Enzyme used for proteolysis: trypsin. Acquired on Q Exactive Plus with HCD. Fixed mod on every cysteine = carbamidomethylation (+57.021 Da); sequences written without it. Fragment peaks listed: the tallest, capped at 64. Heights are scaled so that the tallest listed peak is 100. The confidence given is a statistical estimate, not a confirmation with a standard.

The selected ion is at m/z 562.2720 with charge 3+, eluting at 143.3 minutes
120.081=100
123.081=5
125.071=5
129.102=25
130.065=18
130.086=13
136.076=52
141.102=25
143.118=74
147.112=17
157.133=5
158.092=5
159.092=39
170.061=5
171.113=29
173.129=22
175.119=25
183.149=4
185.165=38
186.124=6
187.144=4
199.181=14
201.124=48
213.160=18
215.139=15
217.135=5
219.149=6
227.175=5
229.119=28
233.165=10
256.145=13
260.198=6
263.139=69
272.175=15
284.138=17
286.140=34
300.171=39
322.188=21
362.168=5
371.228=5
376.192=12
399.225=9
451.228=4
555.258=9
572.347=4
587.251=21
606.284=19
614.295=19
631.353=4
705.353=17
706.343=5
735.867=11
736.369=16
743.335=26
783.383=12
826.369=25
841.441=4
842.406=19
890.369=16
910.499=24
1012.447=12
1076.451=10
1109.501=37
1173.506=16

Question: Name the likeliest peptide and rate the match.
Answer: AVDLIPWM(ox)EYEFR
ID confidence: confident

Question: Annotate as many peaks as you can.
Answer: 175.119 (y1); 322.188 (y2); 451.228 (y3); 614.295 (y4); 743.335 (y5); 890.369 (y6); 1076.451 (y7); 1173.506 (y8); 587.251 (y8++); 171.113 (b2); 286.140 (b3); 399.225 (b4); 158.092 (y1-NH3); 826.369 (y6-CH4SO); 1012.447 (y7-CH4SO); 1109.501 (y8-CH4SO); 555.258 (y8-CH4SO++); 143.118 (a2); 371.228 (a4); 199.181 (int. LI-CO); 201.124 (int. DL-CO); 227.175 (int. LI); 229.119 (int. DL); 256.145 (int. PW-CO); 284.138 (int. PW); 120.081 (immonium F); 136.076 (immonium Y); 159.092 (immonium W)

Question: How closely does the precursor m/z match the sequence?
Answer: Theory gives m/z 562.2728; the error is then -1.5 ppm.

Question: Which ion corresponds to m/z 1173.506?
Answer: m/z 1173.506 corresponds to y8, i.e. the last 8 residues (PWMEYEFR), charge 1+.

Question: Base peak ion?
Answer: The ion immonium F accounts for m/z 120.081: the immonium ion of phenylalanine.

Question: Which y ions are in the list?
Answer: y1, y2, y3, y4, y5, y6, y7 and y8.